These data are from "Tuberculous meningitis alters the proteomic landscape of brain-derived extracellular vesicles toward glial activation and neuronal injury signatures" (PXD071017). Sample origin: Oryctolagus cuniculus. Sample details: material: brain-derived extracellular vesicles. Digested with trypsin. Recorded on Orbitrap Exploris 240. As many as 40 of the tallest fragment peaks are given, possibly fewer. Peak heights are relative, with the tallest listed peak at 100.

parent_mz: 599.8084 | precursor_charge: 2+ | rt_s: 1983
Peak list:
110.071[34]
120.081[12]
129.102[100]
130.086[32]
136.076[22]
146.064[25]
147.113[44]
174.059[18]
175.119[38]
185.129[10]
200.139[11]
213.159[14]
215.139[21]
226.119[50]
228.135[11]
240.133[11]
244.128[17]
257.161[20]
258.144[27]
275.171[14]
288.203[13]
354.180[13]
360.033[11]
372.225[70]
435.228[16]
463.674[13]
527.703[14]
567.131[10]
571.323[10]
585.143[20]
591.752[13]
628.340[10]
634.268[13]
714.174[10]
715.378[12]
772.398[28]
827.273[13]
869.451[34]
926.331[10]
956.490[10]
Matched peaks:
mz,ion
175.119,y1
288.203,y2
571.323,y5
628.340,y6
715.378,y7
772.398,y8
869.451,y9
435.228,y9^2
956.490,y10
215.139,a2
Sequences that fit:
1. ELSPGSGPGEIR	0.99
Molecular formula: C50H83N15O19
Calculated monoisotopic mass: 1197.5990 Da
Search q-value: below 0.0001
Organism: Oryctolagus cuniculus